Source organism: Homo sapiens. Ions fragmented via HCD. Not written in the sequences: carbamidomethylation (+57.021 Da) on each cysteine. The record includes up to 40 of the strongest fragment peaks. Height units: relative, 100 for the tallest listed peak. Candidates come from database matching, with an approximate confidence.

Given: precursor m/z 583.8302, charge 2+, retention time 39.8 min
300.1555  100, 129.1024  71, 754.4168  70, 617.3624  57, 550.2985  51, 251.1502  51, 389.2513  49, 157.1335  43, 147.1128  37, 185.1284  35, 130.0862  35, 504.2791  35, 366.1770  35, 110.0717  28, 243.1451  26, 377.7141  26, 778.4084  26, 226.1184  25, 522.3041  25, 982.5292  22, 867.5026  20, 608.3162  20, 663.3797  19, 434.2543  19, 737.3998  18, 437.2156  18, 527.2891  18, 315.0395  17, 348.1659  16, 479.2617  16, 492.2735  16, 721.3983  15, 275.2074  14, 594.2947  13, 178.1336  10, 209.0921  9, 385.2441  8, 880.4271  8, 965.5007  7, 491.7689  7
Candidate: LADLHLDNKK
Confidence: 99%
Modified residues: none
Formula: C51H87N15O16
Calculated monoisotopic mass: 1165.6455 Da
Explained intensity: 86%
Bonds covered: 9 of 9
Source protein: Ketosamine-3-kinase (FN3KRP, Q9HA64)
Residues: 107-116
Organism: Homo sapiens
Peak identities: 110.07 immonium H | 129.10 y1-H2O | 130.09 y1-NH3 | 147.11 y1 | 157.13 a2 | 185.13 b2 | 243.15 internal NK | 251.15 internal LH | 275.21 y2 | 300.16 b3 | 366.18 internal DLH | 377.71 y6++ | 389.25 y3 | 434.25 y7++ | 437.22 internal ADLH | 479.26 internal DLHL | 491.77 y8++ | 504.28 y4 | 522.30 a5 | 527.29 y9++ | 550.30 b5 | 617.36 y5 | 663.38 b6 | 737.40 y6-NH3 | 754.42 y6 | 778.41 b7 | 867.50 y7 | 965.50 y8-NH3 | 982.53 y8